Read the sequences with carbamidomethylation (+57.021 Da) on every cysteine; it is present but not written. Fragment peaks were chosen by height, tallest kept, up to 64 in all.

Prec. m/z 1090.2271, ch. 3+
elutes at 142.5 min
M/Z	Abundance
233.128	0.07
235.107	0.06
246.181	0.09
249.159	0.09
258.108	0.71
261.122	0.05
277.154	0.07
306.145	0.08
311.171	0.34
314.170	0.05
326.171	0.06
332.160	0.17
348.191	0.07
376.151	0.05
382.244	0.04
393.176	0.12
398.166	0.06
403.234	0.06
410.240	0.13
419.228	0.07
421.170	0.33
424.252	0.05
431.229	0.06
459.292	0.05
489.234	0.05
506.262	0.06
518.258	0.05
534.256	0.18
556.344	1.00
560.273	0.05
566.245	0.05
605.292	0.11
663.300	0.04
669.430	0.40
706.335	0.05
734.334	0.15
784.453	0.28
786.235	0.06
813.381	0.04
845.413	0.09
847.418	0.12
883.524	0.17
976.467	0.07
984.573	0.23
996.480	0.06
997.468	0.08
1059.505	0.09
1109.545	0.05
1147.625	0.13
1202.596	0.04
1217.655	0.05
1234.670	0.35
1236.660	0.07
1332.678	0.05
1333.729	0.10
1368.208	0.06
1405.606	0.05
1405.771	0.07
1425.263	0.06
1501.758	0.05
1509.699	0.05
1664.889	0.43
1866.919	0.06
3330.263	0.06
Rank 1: DAAYLAELETLDNGKPYAVSYTVDIPNVVK
Match probability: 99%
Close rivals: nothing close
PTMs: none | Elemental formula: C148H230N34O49 | Calculated mass: 3267.6551 Da | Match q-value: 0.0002 | Observed mass: 3267.659 Da | Stretches of unproven order: D1-A3, T10-K15, P16-A18, N27-V28, V29-K30
Matched peaks: y2 at 246.18, y4 at 459.29, y5 at 556.34, y6 at 669.43, y7 at 784.45, y8 at 883.52, y9 at 984.57, y10 at 1147.63, y11 at 1234.67, y12 at 1333.73, y15 at 1664.89, y24²⁺ at 1332.68, y25²⁺ at 1368.21, b3 at 258.11, b4 at 421.17, b5 at 534.26, b6 at 605.29, b7 at 734.33, b8 at 847.42, b9 at 976.47, b10-H2O at 1059.51, a4 at 393.18, a5 at 506.26, a7 at 706.34, internal-PY-CO at 233.13, internal-AY at 235.11, internal-YL-CO at 249.16, internal-PY at 261.12, internal-YL at 277.15, internal-AAY at 306.15, internal-PNV at 311.17, internal-LAE at 314.17, internal-DIP at 326.17, internal-PYA at 332.16, internal-AYL at 348.19, internal-PNVV at 410.24, internal-AAYL at 419.23, internal-IPNV at 424.25, internal-PYAV at 431.23, internal-PYAVS at 518.26

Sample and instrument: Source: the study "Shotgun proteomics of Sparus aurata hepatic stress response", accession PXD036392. This sample is of Sparus aurata origin. Protease: trypsin. The spectra were recorded on Q Exactive.